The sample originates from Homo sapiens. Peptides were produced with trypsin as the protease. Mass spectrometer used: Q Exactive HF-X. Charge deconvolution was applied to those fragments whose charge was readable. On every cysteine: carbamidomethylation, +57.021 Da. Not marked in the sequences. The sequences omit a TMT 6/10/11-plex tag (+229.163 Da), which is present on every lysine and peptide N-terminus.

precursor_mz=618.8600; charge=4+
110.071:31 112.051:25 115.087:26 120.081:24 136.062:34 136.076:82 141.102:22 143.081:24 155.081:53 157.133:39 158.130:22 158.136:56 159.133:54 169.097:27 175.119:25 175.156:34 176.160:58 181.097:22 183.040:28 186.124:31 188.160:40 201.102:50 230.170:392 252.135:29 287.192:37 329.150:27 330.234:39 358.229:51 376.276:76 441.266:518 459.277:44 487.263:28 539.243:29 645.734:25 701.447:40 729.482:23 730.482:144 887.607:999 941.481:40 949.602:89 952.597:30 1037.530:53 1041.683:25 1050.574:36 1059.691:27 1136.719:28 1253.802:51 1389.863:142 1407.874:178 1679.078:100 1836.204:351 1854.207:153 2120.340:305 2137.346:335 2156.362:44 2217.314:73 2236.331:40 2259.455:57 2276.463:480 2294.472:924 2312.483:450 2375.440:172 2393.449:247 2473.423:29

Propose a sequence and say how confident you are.
GAT[Phospho]PGKALVAT[Phospho]PGKK
Confidence: 99%

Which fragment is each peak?
887.607 -> y4, 441.266 -> b3-H3PO4, 230.170 -> whole tag, 1836.204 -> y12-H3PO4, 376.276 -> y1, 358.229 -> b2, 330.234 -> a2, 287.192 -> b1, 1050.574 -> b6, 952.597 -> b6-H3PO4, 539.243 -> b3, 1136.719 -> b8-H3PO4, 1041.683 -> y6-H3PO4

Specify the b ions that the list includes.
b1, b2, b3 and b6.

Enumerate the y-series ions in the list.
y1 and y4.

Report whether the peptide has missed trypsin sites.
missed=2; after K6 and K14.

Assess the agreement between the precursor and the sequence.
The m/z calculates to 618.8595, so the error is +0.8 ppm.